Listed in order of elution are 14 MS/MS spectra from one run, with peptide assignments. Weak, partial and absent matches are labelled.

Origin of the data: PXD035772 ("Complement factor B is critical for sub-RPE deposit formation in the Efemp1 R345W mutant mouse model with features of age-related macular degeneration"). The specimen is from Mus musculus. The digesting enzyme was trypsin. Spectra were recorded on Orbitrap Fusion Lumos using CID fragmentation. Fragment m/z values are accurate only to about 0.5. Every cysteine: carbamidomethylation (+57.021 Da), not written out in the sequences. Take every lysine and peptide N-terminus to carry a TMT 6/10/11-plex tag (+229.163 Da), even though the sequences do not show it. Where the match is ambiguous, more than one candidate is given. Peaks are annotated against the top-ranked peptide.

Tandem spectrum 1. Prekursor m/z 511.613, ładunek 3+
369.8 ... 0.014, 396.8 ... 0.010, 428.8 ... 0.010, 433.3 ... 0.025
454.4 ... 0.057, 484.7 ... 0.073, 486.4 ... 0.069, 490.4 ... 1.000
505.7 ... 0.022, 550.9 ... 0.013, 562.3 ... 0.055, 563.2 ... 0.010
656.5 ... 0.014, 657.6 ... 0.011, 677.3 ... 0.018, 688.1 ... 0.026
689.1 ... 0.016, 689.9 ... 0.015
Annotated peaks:
y2 +GK: 433.3
y3 +E: 562.3
b6^2: 486.4
precursor-H2O^3: 505.7
y3 iso1: 563.2
Peptide call: RVSM[+15.9949]HDEGK, 90%
Mods: oxidation on M4
Elemental formula: C58[13C]8H111N17[15N]2O20S
From protein: Titin (Ttn, A2ASS6)
Species: Mus musculus

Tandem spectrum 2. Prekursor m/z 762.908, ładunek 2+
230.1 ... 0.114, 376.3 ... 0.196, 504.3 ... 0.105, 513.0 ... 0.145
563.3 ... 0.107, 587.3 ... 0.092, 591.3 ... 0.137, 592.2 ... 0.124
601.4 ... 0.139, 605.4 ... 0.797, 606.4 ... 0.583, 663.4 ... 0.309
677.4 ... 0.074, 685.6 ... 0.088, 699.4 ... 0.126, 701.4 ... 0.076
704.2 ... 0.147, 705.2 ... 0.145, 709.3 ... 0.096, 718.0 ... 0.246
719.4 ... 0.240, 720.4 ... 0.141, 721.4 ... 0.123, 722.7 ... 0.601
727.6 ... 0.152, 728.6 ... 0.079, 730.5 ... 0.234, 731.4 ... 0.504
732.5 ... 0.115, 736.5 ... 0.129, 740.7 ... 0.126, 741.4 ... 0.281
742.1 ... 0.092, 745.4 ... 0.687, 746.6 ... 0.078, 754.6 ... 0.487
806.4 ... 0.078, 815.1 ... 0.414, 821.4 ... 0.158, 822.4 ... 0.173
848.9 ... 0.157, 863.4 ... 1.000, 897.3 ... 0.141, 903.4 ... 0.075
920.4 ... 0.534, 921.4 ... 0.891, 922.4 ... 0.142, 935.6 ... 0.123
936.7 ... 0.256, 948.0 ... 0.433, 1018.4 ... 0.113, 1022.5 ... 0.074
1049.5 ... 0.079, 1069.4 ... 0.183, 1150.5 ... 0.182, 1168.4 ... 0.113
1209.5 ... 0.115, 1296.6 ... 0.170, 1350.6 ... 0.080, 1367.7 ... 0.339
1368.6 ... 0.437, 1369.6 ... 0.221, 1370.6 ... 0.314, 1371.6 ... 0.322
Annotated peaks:
y1 +K: 376.3
y2 +Q: 504.3
y3 +T: 605.4
y5 +TD: 821.4
b3 +SCN: 591.3
b4 +L: 704.2
b6 +TD: 920.4
y3-H2O: 587.3
b6-NH3: 903.4
a3: 563.3
Peptide call: SCNLTDTQK, 90%
Mods: only the fixed ones
Elemental formula: C57[13C]8H111N15[15N]2O22S
From protein: Lysine-specific demethylase 3B (Kdm3b, Q6ZPY7)
Species: Mus musculus

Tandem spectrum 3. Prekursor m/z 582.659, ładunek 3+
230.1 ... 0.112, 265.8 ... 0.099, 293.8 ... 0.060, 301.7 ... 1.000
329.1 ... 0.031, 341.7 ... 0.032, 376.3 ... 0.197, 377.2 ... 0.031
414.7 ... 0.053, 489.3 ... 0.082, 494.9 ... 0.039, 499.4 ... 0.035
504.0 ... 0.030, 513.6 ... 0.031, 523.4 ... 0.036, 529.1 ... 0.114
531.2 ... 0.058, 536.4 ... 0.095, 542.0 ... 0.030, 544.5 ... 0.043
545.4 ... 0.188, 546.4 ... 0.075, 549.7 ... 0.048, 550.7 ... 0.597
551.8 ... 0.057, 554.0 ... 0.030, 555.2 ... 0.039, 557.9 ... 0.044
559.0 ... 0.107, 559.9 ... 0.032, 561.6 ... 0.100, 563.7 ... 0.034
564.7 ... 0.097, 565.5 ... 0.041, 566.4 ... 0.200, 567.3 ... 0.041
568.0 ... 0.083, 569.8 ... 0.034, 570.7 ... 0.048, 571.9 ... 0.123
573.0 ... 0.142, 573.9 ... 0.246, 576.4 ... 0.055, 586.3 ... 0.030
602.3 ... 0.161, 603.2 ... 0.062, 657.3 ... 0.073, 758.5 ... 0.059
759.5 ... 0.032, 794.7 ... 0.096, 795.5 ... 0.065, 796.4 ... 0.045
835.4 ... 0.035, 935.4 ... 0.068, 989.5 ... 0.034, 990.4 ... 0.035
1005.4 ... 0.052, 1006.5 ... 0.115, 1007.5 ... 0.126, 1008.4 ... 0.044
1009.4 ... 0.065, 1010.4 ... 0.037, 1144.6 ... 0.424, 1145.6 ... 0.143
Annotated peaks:
y1 +K: 376.3
y2 +L: 489.3
y3 +P: 586.3
y3^2: 293.8
y4 +A: 657.3
y5 +T: 758.5
y8 +PEC: 1144.6
y8^2: 573.0
b3 +RTD: 602.3
b3^2: 301.7
b5^2 +PE: 414.7
b6^2 +C: 494.9
b7^2 +T: 545.4
b7-H2O^2: 536.4
b8-H2O^2: 571.9
y1 iso1: 377.2
b3 iso1: 603.2
y5 iso1: 759.5
y8 iso1: 1145.6
Peptide call: RTDPECTAPLK, 99%
Mods: only the fixed ones
Elemental formula: C69[13C]8H130N18[15N]2O23S
From protein: Cap-specific mRNA (nucleoside-2'-O-)-methyltransferase 1 (Cmtr1, Q9DBC3)
Species: Mus musculus

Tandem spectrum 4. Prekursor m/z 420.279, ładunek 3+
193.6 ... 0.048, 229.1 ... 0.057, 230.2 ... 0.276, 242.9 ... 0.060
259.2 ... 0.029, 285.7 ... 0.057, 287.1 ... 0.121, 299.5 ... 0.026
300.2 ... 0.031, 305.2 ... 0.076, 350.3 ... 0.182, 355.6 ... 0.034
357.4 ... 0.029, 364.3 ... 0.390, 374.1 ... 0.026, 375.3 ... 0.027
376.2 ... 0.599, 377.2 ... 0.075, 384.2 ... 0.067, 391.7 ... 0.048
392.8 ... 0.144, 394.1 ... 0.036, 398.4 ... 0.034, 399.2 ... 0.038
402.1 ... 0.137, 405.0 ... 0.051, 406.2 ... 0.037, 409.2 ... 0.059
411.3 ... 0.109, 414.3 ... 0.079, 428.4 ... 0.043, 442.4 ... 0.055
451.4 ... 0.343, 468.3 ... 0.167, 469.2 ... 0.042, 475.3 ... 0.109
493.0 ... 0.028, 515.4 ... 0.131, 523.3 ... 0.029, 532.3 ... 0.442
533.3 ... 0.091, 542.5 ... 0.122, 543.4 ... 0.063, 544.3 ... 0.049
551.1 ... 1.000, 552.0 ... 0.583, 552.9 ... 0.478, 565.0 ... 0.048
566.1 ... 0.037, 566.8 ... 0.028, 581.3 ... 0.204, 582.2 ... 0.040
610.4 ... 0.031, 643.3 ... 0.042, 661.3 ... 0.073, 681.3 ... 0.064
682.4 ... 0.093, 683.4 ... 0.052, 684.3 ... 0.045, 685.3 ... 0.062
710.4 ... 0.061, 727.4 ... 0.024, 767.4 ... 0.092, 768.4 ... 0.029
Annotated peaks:
y1 +K: 376.2
y2 +V: 475.3
y3 +G: 532.3
y4 +E: 661.3
b4: 727.4
b4^2: 364.3
b5^2 +G: 392.8
y3-NH3: 515.4
b2-NH3: 468.3
b3-NH3: 581.3
b5-NH3: 767.4
y1 iso1: 377.2
b2-NH3 iso1: 469.2
y3 iso1: 533.3
b3-NH3 iso1: 582.2
b5-NH3 iso1: 768.4
Peptide call: RVLEGVK, 99%
Mods: only the fixed ones
Elemental formula: C51[13C]8H105N13[15N]2O14
From protein: Utrophin (Utrn, E9Q6R7)
Species: Mus musculus

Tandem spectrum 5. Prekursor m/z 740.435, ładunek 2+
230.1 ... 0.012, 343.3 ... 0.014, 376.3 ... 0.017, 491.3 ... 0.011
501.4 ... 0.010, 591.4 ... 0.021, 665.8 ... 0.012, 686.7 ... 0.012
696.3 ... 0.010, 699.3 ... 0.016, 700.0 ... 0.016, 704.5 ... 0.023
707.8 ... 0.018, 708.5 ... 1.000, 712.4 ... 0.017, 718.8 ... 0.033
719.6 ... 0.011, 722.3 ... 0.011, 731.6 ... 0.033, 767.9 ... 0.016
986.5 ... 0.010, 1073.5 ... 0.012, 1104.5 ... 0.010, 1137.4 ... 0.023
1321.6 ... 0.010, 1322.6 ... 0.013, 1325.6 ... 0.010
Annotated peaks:
y1 +K: 376.3
y3 +SQ: 591.4
y4 +I: 704.5
precursor-H2O^2: 731.6
Peptide call: TVAM[+15.9949]QISQK, 90%
Mods: oxidation on M4
Elemental formula: C58[13C]8H116N14[15N]2O19S
From protein: Aldehyde dehydrogenase, cytosolic 1 (Aldh1a7, O35945)
Species: Mus musculus

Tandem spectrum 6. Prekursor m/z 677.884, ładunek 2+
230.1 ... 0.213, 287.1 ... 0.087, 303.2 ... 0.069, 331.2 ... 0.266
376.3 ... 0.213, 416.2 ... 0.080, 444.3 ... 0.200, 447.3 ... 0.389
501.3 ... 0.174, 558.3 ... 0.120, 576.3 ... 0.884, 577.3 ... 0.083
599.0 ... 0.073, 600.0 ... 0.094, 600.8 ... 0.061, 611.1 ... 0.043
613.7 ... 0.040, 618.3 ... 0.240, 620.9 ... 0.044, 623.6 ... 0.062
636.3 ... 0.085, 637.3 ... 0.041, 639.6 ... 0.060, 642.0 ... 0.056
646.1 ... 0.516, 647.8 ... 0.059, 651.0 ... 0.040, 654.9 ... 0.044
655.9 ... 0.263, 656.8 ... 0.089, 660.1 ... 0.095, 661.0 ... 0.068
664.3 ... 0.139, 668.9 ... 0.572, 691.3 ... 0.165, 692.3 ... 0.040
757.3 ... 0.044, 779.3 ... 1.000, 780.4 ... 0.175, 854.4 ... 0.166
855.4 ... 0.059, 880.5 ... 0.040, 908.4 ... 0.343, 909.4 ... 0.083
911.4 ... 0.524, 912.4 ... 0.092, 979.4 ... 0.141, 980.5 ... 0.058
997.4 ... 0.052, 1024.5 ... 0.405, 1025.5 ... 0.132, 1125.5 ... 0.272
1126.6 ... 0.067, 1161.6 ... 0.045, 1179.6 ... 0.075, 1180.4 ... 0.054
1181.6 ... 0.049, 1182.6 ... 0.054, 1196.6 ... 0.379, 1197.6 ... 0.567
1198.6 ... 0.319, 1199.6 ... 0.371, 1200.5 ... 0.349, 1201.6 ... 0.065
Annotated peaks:
y1 +K: 376.3
y2 +A: 447.3
y3 +E: 576.3
y4 +D: 691.3
y5 +Y: 854.4
y6 +G: 911.4
y7 +L: 1024.5
b1 +T: 331.2
b2 +L: 444.3
b3 +G: 501.3
b4 +Y: 664.3
b5 +D: 779.3
b6 +E: 908.4
b7 +A: 979.4
y3-H2O: 558.3
a1: 303.2
a2: 416.2
a4: 636.3
a6: 880.5
precursor-H2O^2: 668.9
y3 iso1: 577.3
y4 iso1: 692.3
b5 iso1: 780.4
y5 iso1: 855.4
b6 iso1: 909.4
y6 iso1: 912.4
b7 iso1: 980.5
y7 iso1: 1025.5
Peptide call: TLGYDEAK, 99%
Mods: only the fixed ones
Elemental formula: C55[13C]8H101N11[15N]2O19

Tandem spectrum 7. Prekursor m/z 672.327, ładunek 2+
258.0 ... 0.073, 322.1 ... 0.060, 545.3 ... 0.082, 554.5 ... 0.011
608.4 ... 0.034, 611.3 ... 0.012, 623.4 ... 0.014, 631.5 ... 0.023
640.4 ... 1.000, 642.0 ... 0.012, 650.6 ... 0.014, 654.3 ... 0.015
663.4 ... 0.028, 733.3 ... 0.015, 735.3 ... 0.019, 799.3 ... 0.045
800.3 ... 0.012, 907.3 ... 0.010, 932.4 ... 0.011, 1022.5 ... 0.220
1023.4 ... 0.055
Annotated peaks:
y2 +M[+15.9949]R: 322.1
y6: 799.3
b3 +SLD: 545.3
b7: 1022.5
precursor-H2O^2: 663.4
y6 iso1: 800.3
b7 iso1: 1023.4
Peptide call: SLDQFSDM[+15.9949]R, 90%
Mods: oxidation on M8
Elemental formula: C53[13C]4H91N14[15N]O20S
From protein: LIM domain only 7 (Lmo7, A0AAQ4VMW3)
Species: Mus musculus

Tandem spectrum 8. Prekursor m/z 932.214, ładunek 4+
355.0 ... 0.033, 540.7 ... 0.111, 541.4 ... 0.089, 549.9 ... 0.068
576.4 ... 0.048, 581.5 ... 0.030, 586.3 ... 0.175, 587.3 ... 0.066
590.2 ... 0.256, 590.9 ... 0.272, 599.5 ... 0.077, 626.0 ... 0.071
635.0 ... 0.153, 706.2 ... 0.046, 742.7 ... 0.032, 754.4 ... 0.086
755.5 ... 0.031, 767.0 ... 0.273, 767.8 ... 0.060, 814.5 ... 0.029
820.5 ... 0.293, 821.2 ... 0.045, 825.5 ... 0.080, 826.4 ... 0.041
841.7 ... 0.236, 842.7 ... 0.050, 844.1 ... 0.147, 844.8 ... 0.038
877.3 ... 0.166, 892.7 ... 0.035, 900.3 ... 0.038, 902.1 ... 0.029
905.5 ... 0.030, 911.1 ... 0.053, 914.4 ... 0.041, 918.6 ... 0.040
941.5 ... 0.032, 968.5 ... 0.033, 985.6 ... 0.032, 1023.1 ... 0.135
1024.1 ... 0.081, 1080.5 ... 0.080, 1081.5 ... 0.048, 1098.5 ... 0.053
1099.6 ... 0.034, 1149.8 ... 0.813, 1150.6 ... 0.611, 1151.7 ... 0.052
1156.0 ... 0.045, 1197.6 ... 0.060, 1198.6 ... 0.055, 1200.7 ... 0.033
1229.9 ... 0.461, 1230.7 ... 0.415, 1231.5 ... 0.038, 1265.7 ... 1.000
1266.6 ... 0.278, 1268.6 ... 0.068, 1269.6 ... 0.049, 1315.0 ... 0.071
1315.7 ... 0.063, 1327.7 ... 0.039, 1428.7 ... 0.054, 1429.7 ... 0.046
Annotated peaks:
y8: 918.6
y12: 1327.7
y15^2 +PTR: 841.7
y16^2 +A: 877.3
y20^2: 1149.8
y20^3: 767.0
y21^2 +C: 1229.9
y21^3: 820.5
y22^3 +A: 844.1
b4: 586.3
b6 +PA: 754.4
b7 +A: 825.5
b10 +DGT: 1098.5
b11 +V: 1197.6
b12 +A: 1268.6
b12^2: 635.0
b13 +C: 1428.7
b18^2: 1023.1
b10-H2O: 1080.5
b4 iso1: 587.3
b6 iso1: 755.5
b7 iso1: 826.4
b10-H2O iso1: 1081.5
b10 iso1: 1099.6
b11 iso1: 1198.6
b12 iso1: 1269.6
b13 iso1: 1429.7
Peptide call: VAGEPAADGTVACPCCQAPTRPQALSTNLQLSR, 90%
Mods: only the fixed ones
Elemental formula: C151[13C]4H258N47[15N]O52S3
From protein: Tripartite motif-containing protein 72 (Trim72, Q1XH17)
Species: Mus musculus

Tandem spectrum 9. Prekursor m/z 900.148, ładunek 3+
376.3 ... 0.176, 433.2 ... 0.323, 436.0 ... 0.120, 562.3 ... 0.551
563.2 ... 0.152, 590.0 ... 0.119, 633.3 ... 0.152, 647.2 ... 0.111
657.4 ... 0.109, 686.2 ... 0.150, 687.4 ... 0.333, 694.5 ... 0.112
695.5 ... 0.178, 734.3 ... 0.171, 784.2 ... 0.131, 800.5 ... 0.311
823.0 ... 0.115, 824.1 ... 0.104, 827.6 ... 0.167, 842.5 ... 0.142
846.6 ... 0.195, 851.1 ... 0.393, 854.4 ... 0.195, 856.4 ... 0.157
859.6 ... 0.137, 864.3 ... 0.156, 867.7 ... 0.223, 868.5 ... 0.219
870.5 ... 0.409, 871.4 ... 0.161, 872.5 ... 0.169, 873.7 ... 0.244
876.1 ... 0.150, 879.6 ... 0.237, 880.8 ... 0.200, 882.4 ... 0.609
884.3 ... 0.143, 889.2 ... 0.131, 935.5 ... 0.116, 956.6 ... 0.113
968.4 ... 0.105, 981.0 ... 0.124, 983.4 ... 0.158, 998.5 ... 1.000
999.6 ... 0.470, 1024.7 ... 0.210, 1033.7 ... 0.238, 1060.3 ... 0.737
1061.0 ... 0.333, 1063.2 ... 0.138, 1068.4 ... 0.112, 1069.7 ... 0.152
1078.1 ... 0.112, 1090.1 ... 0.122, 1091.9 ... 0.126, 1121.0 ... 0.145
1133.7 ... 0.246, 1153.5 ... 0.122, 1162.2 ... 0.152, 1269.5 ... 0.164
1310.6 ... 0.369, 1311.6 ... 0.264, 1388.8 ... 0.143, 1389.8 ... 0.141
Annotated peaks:
y1 +K: 376.3
y2 +G: 433.2
y3 +E: 562.3
y4 +A: 633.3
y5 +T: 734.3
y11: 1388.8
y14^2 +PSQ: 851.1
y18^2: 1078.1
b5: 657.4
b7 +NV: 870.5
b8 +Q: 998.5
b11 +PSQ: 1310.6
b17^2: 983.4
b18^2 +T: 1033.7
b20^2 +AE: 1133.7
b21^2 +G: 1162.2
b18-H2O^2: 1024.7
b19-H2O^2: 1060.3
y3 iso1: 563.2
b7 iso1: 871.4
b8 iso1: 999.6
b11 iso1: 1311.6
Peptide call: SGGLLNVQPSQPEVEAETAEGK, 99%
Mods: only the fixed ones
Elemental formula: C110[13C]8H194N28[15N]2O41

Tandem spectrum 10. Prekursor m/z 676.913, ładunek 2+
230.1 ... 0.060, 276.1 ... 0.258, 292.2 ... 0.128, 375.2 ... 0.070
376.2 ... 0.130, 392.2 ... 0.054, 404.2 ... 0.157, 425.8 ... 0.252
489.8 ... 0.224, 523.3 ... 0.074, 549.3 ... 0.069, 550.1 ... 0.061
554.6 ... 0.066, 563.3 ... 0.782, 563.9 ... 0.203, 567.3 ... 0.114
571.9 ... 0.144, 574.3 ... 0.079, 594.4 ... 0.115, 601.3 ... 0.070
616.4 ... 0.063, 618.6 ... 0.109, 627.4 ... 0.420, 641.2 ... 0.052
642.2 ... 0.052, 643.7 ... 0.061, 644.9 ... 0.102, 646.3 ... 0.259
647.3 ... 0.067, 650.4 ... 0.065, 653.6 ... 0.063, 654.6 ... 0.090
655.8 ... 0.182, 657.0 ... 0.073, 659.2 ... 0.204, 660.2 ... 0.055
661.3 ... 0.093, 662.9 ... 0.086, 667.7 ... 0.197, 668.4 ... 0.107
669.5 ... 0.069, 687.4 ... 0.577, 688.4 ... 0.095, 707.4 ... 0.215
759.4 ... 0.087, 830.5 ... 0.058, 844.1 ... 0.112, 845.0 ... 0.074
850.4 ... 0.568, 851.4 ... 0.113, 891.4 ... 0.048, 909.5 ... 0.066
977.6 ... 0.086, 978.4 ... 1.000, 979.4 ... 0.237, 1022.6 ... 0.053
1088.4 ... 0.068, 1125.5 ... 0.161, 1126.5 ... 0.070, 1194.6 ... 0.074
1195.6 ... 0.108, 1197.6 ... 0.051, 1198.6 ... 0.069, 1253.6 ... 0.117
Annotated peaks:
y1 +K: 376.2
y2 +F: 523.3
y3 +A: 594.4
y4 +I: 707.4
y6 +SD: 909.5
y7 +L: 1022.6
b4: 646.3
b5 +I: 759.4
b6 +A: 830.5
b7 +F: 977.6
y6-H2O: 891.4
precursor-H2O^2: 667.7
b4 iso1: 647.3
Peptide call: TLSDIAFK, 90%
Mods: only the fixed ones
Elemental formula: C57[13C]8H107N11[15N]2O17
From protein: Guanine nucleotide exchange factor DBS (Mcf2l, Q64096)
Species: Mus musculus

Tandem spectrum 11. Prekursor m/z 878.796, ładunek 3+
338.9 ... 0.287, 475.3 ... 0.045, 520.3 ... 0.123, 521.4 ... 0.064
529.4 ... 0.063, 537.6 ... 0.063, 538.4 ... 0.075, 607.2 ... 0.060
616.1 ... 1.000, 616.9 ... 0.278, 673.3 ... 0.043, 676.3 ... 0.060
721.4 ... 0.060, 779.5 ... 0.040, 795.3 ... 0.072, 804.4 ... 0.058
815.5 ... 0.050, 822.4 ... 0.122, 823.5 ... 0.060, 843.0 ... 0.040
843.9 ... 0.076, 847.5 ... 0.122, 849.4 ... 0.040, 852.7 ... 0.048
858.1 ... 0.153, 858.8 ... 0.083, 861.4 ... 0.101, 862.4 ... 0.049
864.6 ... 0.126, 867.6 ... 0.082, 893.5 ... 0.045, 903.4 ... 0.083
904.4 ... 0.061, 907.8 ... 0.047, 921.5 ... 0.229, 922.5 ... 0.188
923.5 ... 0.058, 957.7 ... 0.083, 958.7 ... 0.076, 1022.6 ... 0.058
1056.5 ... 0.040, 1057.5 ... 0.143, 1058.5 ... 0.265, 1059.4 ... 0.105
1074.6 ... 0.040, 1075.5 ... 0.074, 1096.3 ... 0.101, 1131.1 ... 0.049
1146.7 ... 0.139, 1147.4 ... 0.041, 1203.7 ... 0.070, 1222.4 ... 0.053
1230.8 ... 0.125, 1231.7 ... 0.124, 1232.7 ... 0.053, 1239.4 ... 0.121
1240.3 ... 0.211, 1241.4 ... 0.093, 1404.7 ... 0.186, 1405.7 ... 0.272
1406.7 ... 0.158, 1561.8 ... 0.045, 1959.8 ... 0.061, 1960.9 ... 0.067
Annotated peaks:
y4: 520.3
y5 +R: 676.3
y5^2: 338.9
y9: 1074.6
y11^2 +GV: 616.1
y12^2 +D: 673.3
y18^2: 957.7
b4: 721.4
b5 +T: 822.4
b6 +V: 921.5
b11: 1404.7
b18^2: 1058.5
y7-NH3: 861.4
y9-H2O: 1056.5
y9-NH3: 1057.5
b5-H2O: 804.4
b6-H2O: 903.4
a6: 893.5
b21^2 or y11: 1230.8
b5 iso1: 823.5
y7-NH3 iso1: 862.4
Peptide call: NTFETVPVTADGVPVSDRPFTR, 90%
Mods: only the fixed ones
Elemental formula: C114[13C]4H185N30[15N]O37
From protein: Disco-interacting protein 2 homolog A (Dip2a, Q8BWT5)
Species: Mus musculus

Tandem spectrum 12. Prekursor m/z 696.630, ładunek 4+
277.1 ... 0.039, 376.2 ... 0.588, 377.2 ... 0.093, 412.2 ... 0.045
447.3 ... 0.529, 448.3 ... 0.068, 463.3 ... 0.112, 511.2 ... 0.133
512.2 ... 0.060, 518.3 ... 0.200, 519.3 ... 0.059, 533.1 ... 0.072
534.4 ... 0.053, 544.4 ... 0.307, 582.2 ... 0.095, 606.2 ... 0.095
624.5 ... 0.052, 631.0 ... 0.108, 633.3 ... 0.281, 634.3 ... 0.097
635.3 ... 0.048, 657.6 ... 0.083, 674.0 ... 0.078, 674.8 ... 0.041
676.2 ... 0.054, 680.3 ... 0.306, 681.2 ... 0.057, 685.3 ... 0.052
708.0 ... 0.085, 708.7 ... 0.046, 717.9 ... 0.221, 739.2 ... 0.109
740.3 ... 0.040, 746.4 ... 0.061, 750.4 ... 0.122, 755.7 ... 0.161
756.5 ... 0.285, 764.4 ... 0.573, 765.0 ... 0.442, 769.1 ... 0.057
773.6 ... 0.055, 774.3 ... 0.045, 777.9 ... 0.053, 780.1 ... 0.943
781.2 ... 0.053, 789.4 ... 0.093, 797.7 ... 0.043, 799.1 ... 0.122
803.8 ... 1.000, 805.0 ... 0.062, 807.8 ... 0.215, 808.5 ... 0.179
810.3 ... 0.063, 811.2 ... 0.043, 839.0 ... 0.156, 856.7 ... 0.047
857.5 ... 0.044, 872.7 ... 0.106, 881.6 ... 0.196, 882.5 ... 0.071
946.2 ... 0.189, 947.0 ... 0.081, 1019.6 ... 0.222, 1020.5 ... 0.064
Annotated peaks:
y1 +K: 376.2
y2 +A: 447.3
y3 +A: 518.3
y4 +D: 633.3
y5 +L: 746.4
y10^2: 685.3
b5^2: 544.4
b7^2 +PE: 657.6
b8^2 +T: 708.0
b9^2 +I: 764.4
b10^2 +S: 807.8
b11^2 +F: 881.6
b12^2 +E: 946.2
b13^2 +M[+15.9949]: 1019.6
b10-H2O^2: 799.1
b11-H2O^2: 872.7
y1 iso1: 377.2
y2 iso1: 448.3
y3 iso1: 519.3
y4 iso1: 634.3
Peptide call: KEEEIPETISFEM[+15.9949]LDAAK, 99%
Mods: oxidation on M13
Elemental formula: C115[13C]12H206N23[15N]3O40S
From protein: Protein FAM162A (Fam162a, Q9D6U8)
Species: Mus musculus

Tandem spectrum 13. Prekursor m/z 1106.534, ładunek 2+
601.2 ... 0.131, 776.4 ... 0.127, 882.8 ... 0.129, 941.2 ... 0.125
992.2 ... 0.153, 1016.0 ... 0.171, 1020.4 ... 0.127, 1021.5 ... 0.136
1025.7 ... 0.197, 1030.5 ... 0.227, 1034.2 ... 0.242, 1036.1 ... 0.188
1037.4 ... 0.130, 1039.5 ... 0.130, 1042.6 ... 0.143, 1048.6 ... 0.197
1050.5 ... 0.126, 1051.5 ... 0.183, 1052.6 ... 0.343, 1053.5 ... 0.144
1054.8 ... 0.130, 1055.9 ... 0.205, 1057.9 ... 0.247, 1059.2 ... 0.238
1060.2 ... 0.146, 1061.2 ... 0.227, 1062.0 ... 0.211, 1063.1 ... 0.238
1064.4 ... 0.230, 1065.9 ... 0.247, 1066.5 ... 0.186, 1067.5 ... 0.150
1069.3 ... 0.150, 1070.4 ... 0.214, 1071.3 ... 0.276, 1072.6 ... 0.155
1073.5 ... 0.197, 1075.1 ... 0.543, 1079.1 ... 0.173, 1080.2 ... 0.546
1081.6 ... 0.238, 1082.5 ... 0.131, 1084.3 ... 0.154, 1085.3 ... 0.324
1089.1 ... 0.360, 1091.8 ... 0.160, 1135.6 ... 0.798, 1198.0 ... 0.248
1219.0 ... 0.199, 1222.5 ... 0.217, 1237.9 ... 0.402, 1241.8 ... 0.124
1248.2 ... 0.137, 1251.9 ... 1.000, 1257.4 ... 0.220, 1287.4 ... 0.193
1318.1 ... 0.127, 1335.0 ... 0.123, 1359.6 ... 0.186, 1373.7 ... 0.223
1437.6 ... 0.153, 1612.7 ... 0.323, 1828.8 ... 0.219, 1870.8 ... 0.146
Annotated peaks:
y6: 776.4
b3 +LEE: 601.2
Peptide call: LEEGGSCGNSSEMFLPLR, 60%

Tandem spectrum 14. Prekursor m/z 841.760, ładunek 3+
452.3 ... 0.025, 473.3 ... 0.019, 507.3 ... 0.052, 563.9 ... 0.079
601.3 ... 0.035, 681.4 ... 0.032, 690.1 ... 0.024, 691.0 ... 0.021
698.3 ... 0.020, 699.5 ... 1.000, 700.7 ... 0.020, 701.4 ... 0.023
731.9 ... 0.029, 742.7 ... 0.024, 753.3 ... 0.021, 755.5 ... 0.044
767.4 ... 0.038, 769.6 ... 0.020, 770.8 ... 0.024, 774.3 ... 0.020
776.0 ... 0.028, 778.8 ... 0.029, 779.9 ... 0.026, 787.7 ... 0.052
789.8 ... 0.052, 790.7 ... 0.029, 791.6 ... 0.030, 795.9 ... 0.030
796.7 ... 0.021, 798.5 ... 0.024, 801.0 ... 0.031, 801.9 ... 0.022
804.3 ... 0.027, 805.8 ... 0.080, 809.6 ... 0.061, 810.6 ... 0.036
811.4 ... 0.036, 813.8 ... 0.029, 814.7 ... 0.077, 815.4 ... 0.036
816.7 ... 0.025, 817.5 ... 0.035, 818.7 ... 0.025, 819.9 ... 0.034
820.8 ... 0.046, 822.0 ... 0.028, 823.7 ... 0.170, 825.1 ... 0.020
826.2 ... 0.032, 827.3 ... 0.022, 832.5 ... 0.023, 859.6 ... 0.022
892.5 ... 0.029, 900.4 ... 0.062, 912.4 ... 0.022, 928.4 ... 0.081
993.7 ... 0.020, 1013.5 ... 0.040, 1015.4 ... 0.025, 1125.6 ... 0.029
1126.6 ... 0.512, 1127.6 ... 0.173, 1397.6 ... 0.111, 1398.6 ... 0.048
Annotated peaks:
y8: 928.4
y9 +S: 1015.4
y13: 1397.6
y13^2: 699.5
b3 +EEL: 601.3
b4 +P: 698.3
b6 +SD: 900.4
b7 +L: 1013.5
b13^2: 798.5
b5-H2O: 767.4
b8 or b19^2: 1126.6
y13 iso1: 1398.6
Peptide call: EELPSDLLPPTSSPMPSPM[+15.9949]PR, 80% / EELPSDLLPPTSSPM[+15.9949]PSPMPR, 10%
These differ only in where the modification sits.